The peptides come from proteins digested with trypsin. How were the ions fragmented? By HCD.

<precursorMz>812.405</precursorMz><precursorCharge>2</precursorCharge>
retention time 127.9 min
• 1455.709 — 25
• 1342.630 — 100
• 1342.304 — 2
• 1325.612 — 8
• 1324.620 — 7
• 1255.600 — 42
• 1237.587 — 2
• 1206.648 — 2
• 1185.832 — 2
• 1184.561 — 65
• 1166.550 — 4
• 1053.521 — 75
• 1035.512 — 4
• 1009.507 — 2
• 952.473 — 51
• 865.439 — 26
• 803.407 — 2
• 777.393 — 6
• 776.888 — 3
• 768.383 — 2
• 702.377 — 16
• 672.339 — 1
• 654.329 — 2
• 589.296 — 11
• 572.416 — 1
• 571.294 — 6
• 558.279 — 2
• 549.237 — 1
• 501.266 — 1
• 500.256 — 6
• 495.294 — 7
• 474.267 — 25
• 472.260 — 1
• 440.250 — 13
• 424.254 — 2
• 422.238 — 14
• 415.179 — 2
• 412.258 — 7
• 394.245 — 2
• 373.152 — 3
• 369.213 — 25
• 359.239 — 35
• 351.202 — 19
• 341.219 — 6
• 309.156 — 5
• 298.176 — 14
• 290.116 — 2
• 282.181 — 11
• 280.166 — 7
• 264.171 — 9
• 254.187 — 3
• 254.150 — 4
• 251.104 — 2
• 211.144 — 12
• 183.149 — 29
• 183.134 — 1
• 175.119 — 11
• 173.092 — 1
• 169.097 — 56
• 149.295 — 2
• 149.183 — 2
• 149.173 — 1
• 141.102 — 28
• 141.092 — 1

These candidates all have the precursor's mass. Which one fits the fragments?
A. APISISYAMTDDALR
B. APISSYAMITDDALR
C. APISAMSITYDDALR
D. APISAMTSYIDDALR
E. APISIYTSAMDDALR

Candidate D.

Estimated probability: 99%
Peak annotations:
| m/z | ion |
|---|---|
| 141.102 | a2 |
| 169.097 | b2 |
| 175.119 | y1 |
| 183.149 | internal PI-CO |
| 211.144 | internal PI |
| 251.104 | internal SY |
| 254.187 | a3 |
| 264.171 | b3-H2O |
| 280.166 | internal PIS-H2O |
| 282.181 | b3 |
| 290.116 | internal SAM |
| 298.176 | internal PIS |
| 341.219 | a4 |
| 351.202 | b4-H2O |
| 359.239 | y3 |
| 369.213 | b4 |
| 412.258 | a5 |
| 422.238 | b5-H2O |
| 440.250 | b5 |
| 474.267 | y4 |
| 500.256 | internal PISAM |
| 571.294 | b6 |
| 589.296 | y5 |
| 654.329 | b7-H2O |
| 672.339 | b7 |
| 702.377 | y6 |
| 776.888 | y14^2 |
| 803.407 | precursor-H2O^2 |
| 865.439 | y7 |
| 952.473 | y8 |
| 1035.512 | b10 |
| 1053.521 | y9 |
| 1166.550 | y10-H2O |
| 1184.561 | y10 |
| 1237.587 | y11-H2O |
| 1255.600 | y11 |
| 1324.620 | y12-H2O |
| 1325.612 | y12-NH3 |
| 1342.630 | y12 |
| 1455.709 | y13 |